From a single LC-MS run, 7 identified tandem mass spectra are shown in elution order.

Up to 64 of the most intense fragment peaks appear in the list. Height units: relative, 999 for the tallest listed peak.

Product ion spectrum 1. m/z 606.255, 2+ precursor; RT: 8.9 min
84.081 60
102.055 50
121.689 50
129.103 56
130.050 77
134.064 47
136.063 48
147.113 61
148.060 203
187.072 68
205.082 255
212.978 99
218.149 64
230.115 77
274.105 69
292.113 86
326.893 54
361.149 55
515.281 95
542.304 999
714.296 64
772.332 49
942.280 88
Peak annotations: 205.082 = y2; 148.060 = y1; 292.113 = y3; 130.050 = y1-H2O; 230.115 = b2; 274.105 = y3-H2O; 187.072 = y2-H2O; 714.296 = b7-H2O; 102.055 = imm(E)
What it could be:
1. QTTGDTQTSSGE (confidence 90%)

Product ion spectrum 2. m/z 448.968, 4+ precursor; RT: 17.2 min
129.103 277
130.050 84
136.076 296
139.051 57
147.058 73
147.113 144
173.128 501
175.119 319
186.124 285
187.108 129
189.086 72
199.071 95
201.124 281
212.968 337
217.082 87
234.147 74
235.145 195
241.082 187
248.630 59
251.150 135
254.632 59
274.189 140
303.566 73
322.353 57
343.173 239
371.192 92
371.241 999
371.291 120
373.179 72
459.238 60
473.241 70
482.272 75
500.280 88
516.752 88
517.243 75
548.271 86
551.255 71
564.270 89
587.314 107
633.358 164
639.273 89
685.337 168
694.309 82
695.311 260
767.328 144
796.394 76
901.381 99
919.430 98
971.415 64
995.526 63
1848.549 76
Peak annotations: 371.241 = y3; 175.119 = y1; 186.124 = y3++; 343.173 = b6-H2O++; 685.337 = b6-H2O; 274.189 = y2; 587.314 = y5; 516.752 = b9++; 500.280 = y4; 482.272 = y4-H2O; 373.179 = b3; 473.241 = b8++
What it could be:
1. RTDKDSEISC[Propionamide]SEPVR (confidence 99%)

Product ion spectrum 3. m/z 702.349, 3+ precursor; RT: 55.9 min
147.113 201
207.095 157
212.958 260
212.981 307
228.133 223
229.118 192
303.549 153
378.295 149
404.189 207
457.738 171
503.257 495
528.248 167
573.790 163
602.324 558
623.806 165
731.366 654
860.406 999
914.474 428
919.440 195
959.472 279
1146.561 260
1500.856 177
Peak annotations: 860.406 = y7; 731.366 = y6; 602.324 = y5; 503.257 = y4; 959.472 = y8; 1146.561 = b9; 228.133 = internal LN; 404.189 = y3; 919.440 = b7; 229.118 = internal VE; 573.790 = b9++
What it could be:
1. LKWM[Oxidation]QSELNVEEVVNDR (confidence 90%)

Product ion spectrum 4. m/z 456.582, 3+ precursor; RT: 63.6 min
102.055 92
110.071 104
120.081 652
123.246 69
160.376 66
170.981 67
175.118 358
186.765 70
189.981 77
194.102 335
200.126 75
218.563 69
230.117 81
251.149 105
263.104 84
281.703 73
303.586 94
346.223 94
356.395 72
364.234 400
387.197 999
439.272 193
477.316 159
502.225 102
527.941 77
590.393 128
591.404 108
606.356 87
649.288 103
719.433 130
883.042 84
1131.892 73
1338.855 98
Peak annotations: 387.197 = y3; 120.081 = imm(F); 364.234 = b3; 175.118 = y1; 194.102 = y3++; 477.316 = b4; 719.433 = b6; 590.393 = b5; 251.149 = internal LH; 110.071 = imm(H); 649.288 = y5; 502.225 = y4; 346.223 = b3-H2O; 102.055 = imm(E)
What it could be:
1. LLHILEFDPDR (confidence 99%)

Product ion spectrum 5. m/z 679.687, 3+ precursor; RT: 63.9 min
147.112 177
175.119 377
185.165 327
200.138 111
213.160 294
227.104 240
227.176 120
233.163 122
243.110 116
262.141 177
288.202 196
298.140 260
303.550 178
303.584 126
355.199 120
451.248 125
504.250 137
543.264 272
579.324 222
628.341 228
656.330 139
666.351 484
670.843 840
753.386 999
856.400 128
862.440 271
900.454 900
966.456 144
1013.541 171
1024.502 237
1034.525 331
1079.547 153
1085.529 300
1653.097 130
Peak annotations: 753.386 = b8; 900.454 = y7; 666.351 = y5; 175.119 = y1; 298.140 = internal PEA; 227.104 = internal PE; 1024.502 = b11; 628.341 = a7; 579.324 = y4; 288.202 = y2; 1013.541 = y8; 656.330 = b7; 243.110 = internal GAN
What it could be:
1. GKDGANLPEAALFSSYQLR (confidence 90%)

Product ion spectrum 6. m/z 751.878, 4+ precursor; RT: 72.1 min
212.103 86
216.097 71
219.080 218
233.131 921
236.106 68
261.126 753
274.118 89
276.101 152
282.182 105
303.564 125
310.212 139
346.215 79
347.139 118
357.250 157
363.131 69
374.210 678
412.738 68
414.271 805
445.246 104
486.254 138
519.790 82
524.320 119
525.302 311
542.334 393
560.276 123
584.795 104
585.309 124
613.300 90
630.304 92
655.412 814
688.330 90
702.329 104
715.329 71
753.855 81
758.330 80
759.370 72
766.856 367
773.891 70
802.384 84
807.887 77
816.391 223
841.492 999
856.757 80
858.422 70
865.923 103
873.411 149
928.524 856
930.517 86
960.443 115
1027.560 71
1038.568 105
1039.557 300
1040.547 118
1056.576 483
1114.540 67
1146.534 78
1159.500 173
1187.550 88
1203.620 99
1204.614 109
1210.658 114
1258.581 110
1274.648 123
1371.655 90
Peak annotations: 841.492 = y7; 233.131 = a2; 928.524 = y8; 655.412 = y6; 414.271 = y4; 261.126 = b2; 374.210 = b3; 1056.576 = y9; 542.334 = y5; 766.856 = b13++; 525.302 = y5-NH3; 1039.557 = y9-NH3; 816.391 = b14++; 219.080 = internal AM[Oxidation]; 357.250 = y3; 276.101 = internal M[Oxidation]Q; 873.411 = b8; 310.212 = b3-CH4SO; 486.254 = internal KEEV; 1274.648 = y11; 560.276 = b5; 347.139 = internal AM[Oxidation]Q; 960.443 = b9; 1210.658 = y11-CH4SO; 1204.614 = y10 isotope; 1038.568 = y9-H2O; 702.329 = b12++; 445.246 = b4; 865.923 = b15++; 1203.620 = y10; 688.330 = b6; 274.118 = internal SW; 519.790 = y9-H2O++; 346.215 = a3; 1146.534 = b10; 216.097 = internal QS; 363.131 = internal M[Oxidation]QS; 412.738 = y7-NH3++
What it could be:
1. M[Oxidation]LLADQGQSWKEEVVAM[Oxidation]QSWLQGPLK (confidence 99%)

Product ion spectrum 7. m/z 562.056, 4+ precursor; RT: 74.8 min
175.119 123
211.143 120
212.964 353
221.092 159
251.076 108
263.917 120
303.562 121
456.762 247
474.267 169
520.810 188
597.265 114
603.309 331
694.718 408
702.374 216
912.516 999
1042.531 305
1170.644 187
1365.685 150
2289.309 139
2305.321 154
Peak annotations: 912.516 = y8; 694.718 = y18+++; 603.309 = y5; 456.762 = y8++; 702.374 = y6; 520.810 = y9++; 474.267 = y4; 221.092 = b2; 175.119 = y1; 211.143 = internal PL
What it could be:
1. YGVNRLEEMLKPLVEEGLR (confidence 90%)

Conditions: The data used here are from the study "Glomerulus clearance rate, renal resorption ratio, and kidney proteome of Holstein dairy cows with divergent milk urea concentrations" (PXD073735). Biological source: Bos taurus. Sample details: strain: German Holstein; material: kidney cortex and medulla; medium: total mixed ration, 15% crude protein. Enzyme: trypsin. What were the spectra measured on? Q Exactive HF.